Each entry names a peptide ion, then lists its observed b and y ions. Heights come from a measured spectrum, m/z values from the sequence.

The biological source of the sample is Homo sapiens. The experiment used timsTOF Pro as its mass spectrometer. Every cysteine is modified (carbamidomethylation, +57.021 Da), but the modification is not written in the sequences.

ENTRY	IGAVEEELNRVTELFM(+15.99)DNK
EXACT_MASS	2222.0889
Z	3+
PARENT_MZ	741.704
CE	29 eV
#mz Int. assignment
242.150 59.86 b3
341.218 54.93 b4
470.261 58.01 b5
523.218 74.07 y4
556.291 100.00 b10++
599.304 47.53 b6
605.825 43.21 b11++
634.819 49.39 y10++
691.840 77.15 y11++
748.382 46.29 y12++
777.412 33.33 b14++
812.904 94.43 y13++
912.413 41.36 y7
941.946 32.10 y15++
991.480 79.64 y16++
1026.999 36.43 y17++
1055.510 79.64 y18++
//

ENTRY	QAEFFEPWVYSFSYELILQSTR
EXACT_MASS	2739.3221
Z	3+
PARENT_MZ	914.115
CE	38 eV
#mz Int. assignment
363.199 77.87 y3
491.257 100.00 y4
604.341 90.29 y5
605.327 45.14 y10++
623.282 46.01 b5
717.425 69.02 y6
752.325 84.08 b6
830.509 20.36 y7
959.552 41.58 y8
1035.457 81.44 b8
1122.615 61.95 y9
1134.526 33.62 b9
1209.647 40.72 y10
1297.589 39.83 b10
1356.716 64.60 y11
//

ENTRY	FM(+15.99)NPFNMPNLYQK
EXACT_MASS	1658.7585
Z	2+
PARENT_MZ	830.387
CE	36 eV
#mz Int. assignment
295.111 100.00 b2
409.154 44.68 b3
438.235 50.00 y3
506.207 26.07 b4
551.319 50.00 y4
653.275 77.15 b5
665.362 10.11 y5
762.414 67.53 y6
767.318 72.85 b6
893.455 64.89 y7
898.359 42.02 b7
1007.498 81.40 y8
1109.454 18.09 b9
1154.566 28.20 y9
1222.538 34.57 b10
1251.619 61.18 y10
1365.662 32.98 y11
1385.602 16.49 b11
//

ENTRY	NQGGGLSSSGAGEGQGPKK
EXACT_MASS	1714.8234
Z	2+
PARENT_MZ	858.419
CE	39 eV
#mz Int. assignment
429.282 98.34 y4
614.362 100.00 y6
743.405 54.10 y7
800.426 56.54 y8
1102.476 54.93 b13
//

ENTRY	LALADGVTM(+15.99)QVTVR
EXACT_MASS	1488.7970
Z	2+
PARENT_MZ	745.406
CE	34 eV
#mz Int. assignment
298.213 60.21 b3
369.250 82.67 b4
375.235 28.56 y3
484.277 98.97 b5
602.362 100.00 y5
850.445 68.36 y7
1006.535 39.79 y9
1121.562 59.18 y10
1192.599 11.22 y11
//

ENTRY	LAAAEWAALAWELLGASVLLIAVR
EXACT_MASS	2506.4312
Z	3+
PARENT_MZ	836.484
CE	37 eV
#mz Int. assignment
327.203 100.00 b4
345.224 50.44 y3
456.245 29.35 b5
458.309 24.77 y4
571.393 44.95 y5
612.906 36.69 y12++
642.325 36.23 b6
684.477 38.53 y6
713.362 21.11 b7
783.545 31.20 y7
784.399 61.91 b8
870.577 38.06 y8
897.483 28.44 b9
941.614 22.47 y9
968.520 58.69 b10
998.636 76.12 y10
1111.720 32.10 y11
1126.644 44.95 y21++
1154.599 24.32 b11
1283.642 38.06 b12
//